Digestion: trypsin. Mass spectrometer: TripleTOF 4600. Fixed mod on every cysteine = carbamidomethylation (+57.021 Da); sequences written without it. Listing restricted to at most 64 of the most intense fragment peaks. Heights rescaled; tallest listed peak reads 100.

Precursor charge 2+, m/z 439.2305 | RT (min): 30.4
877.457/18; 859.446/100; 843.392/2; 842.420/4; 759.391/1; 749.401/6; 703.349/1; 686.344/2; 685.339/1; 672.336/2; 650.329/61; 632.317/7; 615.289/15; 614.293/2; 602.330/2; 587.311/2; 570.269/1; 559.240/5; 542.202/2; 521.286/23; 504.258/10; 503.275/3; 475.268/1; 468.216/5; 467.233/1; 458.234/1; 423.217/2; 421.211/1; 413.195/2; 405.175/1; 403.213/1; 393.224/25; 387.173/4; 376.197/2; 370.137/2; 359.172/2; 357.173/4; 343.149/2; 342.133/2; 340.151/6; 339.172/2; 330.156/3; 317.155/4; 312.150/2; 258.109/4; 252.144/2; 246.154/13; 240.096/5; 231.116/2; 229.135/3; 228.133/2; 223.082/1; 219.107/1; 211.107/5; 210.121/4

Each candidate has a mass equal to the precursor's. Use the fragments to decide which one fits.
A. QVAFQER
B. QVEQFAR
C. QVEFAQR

Which one? B, QVEQFAR. b and y ions matched: 4 for A, 8 for B and 6 for C.

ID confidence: secure, 99%
Explained peaks:
m/z 210.121: b2-H2O
m/z 211.107: b2-NH3
m/z 228.133: b2
m/z 246.154: y2
m/z 258.109: int(EQ)
m/z 317.155: y5-NH3 2+
m/z 339.172: b3-H2O
m/z 340.151: b3-NH3
m/z 357.173: b3
m/z 376.197: y3-NH3
m/z 393.224: y3
m/z 405.175: int(EQF)
m/z 467.233: b4-H2O
m/z 468.216: b4-NH3
m/z 503.275: y4-H2O
m/z 504.258: y4-NH3
m/z 521.286: y4
m/z 614.293: b5-H2O
m/z 615.289: b5-NH3
m/z 632.317: y5-H2O
m/z 650.329: y5
m/z 685.339: b6-H2O
m/z 703.349: b6
m/z 749.401: y6
m/z 877.457: precursor